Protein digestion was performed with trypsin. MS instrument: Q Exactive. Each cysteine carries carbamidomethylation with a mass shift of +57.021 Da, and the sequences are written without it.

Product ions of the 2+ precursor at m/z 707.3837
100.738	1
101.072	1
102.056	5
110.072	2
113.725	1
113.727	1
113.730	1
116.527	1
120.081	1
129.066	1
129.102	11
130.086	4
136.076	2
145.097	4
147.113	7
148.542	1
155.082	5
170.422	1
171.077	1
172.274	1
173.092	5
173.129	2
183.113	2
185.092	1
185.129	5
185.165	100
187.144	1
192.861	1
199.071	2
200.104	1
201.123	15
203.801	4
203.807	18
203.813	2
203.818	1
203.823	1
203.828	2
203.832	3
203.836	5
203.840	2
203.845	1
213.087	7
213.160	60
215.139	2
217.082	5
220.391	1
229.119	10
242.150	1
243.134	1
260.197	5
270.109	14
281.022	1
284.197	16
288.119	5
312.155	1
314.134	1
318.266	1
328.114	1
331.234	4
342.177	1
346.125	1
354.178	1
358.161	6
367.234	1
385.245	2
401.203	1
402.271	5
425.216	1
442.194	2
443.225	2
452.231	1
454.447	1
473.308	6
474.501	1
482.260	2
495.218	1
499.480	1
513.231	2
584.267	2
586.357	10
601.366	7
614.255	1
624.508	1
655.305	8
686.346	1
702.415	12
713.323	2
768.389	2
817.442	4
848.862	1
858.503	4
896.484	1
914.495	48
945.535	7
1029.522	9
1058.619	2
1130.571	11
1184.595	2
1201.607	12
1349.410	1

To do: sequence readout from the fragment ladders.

The precursor, m/z 707.3837 with charge state 2+, has neutral mass 1412.753 Da.

Take water plus a proton (19.018) as the start and read the y series from the C-terminus:
y1 147.113: +128.095 = K
y2 260.197: +113.084 = L/I
y3 331.234: +71.037 = A
y4 402.271: +71.037 = A
y5 473.308: +71.037 = A
y(n) 601.366: +128.058 = perhaps Q, or A + G (order unknown)
y(n) 702.415: +101.049 = T
y(n) 817.442: +115.027 = D
y(n) 914.495: +97.053 = P
y(n) 1029.522: +115.027 = D
y(n) 1130.571: +101.049 = T
y(n) 1201.607: +71.036 = A
From the last y ion to the intact peptide (MH+): 212.15 = perhaps L/I + V (order unknown)

b series | from N-terminus | start H+ (1.007):
b2 213.160: +212.153 = perhaps L/I + V (order unknown)
b3 284.197: +71.037 = A
b4 385.245: +101.048 = T

Reading, N- to C-terminus: <212.153>ATDPDT<128.058>AAALK (unresolved stretches are given as masses). Each L may be isoleucine.

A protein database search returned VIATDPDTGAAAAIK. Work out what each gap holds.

212.153 = VI (calculated 212.152)
128.058 = GA (calculated 128.059)
Total: 1412.751 Da calculated, 1412.753 Da from the precursor.

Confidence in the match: very strong, 99%
Ions assigned:
ion	m/z
GA-28 internal	101.072
GA internal	129.066
y1-18	129.102
y1-17	130.086
AT-28 internal	145.097
y1	147.113
AT-18 internal	155.082
AT internal	173.092
DP-28 internal	185.092
IA internal	185.129
a2	185.165
TD-18 internal	199.071
GAA internal	200.104
DP internal	213.087
b2	213.160
TD internal	217.082
y2	260.197
ATD-18 internal	270.109
b3	284.197
ATD internal	288.119
TDP internal	314.134
DPD internal	328.114
y3	331.234
b4-18	367.234
b4	385.245
IATD internal	401.203
y4	402.271
PDTGA internal	442.194
y5	473.308
b5-18	482.260
PDTGAA internal	513.231
y7	601.366
y8	702.415
y9	817.442
y10-18	896.484
y10	914.495
y11	1029.522
y12	1130.571
y13	1201.607